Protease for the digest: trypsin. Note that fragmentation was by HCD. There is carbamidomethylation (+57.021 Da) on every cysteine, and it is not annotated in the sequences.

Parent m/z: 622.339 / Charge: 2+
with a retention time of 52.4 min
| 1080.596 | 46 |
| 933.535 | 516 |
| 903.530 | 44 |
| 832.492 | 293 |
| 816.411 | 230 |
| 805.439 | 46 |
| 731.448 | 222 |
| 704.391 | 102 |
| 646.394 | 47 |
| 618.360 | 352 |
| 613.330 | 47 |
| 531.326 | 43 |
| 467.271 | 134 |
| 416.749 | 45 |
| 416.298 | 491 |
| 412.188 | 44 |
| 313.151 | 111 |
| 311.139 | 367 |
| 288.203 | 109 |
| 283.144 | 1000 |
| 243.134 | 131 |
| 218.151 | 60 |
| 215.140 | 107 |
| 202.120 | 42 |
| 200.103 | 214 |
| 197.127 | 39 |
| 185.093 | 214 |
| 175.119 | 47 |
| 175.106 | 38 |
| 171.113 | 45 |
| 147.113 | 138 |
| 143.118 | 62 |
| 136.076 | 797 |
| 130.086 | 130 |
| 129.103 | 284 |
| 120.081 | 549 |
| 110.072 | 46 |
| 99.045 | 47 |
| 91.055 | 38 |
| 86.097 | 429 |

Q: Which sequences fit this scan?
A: YFTTLSDLRK
Confidence: high

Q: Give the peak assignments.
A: 86.097 -> Imm-L/I | 120.081 -> Imm-F | 129.103 -> y1-H2O | 130.086 -> y1-NH3 | 136.076 -> Imm-Y | 147.113 -> y1 | 197.127 -> internal TL-H2O | 215.140 -> internal TL | 283.144 -> a2 | 311.139 -> b2 | 412.188 -> b3 | 416.298 -> y3 | 416.749 -> y7^2 | 467.271 -> y8^2 | 531.326 -> y4 | 613.330 -> p-H2O^2 | 618.360 -> y5 | 731.448 -> y6 | 832.492 -> y7 | 933.535 -> y8 | 1080.596 -> y9

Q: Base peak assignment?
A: At m/z 283.144 the ion is a2, which denotes the first 2 residues (YF), charge 1+, minus CO.